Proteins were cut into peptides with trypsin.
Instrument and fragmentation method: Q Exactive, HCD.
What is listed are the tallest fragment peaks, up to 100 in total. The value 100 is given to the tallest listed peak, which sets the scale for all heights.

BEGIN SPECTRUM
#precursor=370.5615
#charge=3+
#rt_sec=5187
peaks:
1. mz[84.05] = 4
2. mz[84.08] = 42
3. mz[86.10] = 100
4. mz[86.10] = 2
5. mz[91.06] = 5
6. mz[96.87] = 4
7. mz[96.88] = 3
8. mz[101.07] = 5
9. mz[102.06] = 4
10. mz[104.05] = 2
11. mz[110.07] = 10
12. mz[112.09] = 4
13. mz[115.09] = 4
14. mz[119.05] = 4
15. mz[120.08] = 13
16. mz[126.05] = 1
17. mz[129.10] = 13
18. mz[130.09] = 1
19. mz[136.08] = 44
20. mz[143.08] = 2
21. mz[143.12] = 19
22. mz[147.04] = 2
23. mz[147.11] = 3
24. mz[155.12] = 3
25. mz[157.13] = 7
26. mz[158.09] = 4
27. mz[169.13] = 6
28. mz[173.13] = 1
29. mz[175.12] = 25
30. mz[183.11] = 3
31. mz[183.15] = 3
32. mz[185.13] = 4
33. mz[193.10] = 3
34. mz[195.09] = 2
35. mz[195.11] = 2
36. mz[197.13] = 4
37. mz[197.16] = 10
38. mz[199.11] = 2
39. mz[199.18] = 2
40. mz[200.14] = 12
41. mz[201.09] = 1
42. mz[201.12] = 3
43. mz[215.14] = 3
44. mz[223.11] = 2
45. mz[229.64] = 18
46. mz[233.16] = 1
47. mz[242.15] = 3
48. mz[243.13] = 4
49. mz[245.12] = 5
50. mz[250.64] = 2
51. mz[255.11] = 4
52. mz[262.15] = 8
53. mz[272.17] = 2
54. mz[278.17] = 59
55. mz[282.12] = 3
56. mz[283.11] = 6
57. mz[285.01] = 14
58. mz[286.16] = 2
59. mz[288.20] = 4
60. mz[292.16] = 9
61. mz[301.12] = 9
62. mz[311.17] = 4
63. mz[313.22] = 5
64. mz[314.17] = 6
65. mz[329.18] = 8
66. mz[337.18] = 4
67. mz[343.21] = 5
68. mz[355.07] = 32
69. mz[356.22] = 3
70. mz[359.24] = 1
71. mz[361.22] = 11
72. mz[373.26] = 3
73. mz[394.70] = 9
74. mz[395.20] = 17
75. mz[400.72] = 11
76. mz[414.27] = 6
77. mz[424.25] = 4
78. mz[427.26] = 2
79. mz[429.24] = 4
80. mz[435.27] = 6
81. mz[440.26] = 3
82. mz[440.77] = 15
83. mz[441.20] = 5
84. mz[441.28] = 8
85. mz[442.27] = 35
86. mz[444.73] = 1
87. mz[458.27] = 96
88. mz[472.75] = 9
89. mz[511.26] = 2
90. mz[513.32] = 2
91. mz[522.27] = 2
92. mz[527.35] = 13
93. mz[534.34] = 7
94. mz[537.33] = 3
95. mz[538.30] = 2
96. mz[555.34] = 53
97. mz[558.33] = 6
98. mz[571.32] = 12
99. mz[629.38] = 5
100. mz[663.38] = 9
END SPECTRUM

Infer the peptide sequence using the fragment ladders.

The precursor sits at m/z 370.5615 with charge 3+, so the neutral mass is 1108.663 Da.

We read the y series from the C-terminus, starting from water plus a proton (19.018):
y1 175.12: +156.10 = R
y2 262.15: +87.03 = S
y3 361.22: +99.07 = V
y4 458.27: +97.05 = P
From the end of the y ladder to the whole peptide (MH+): 651.40 = an unassigned stretch

b ladder, starting at 1.007 for a proton, read from the N-terminus:
b2 200.14: +199.13 = tentatively A + K, order unknown
b3 329.18: +129.04 = E
b4 442.27: +113.09 = L/I

Joining the ladders at b 442.27 and y 458.27: 210.14 = tentatively L/I + P, order unknown

Together the steps give (199.13 Da)EL(210.14 Da)PVSR, with each open stretch written as its mass. L is written for L/I.

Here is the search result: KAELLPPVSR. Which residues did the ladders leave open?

199.13 Da is KA, whose residues add up to 199.132.
210.14 Da is LP, whose residues add up to 210.137.
Its calculated mass is 1108.660 Da, and the precursor gives 1108.663.

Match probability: 99%
Annotated peaks:
- 84.05: imm. E-H2O
- 84.08: imm. K-NH3
- 86.10: imm. L/I
- 102.06: imm. E
- 112.09: imm. R-NH3
- 158.09: y1-NH3
- 169.13: int(PV-CO)
- 175.12: y1
- 183.11: b2-NH3
- 195.11: int(PP)
- 197.13: int(PV)
- 200.14: b2
- 201.09: int(AE)
- 215.14: int(EL-CO)
- 229.64: y4++
- 243.13: int(EL)
- 245.12: y2-NH3
- 262.15: y2
- 278.17: y5++
- 311.17: b3-H2O
- 314.17: int(AEL)
- 329.18: b3
- 343.21: y3-H2O
- 356.22: int(ELL)
- 361.22: y3
- 414.27: a4
- 424.25: b4-H2O
- 427.26: int(AELL)
- 440.26: y4-H2O
- 442.27: b4
- 458.27: y4
- 538.30: y5-NH3
- 555.34: p++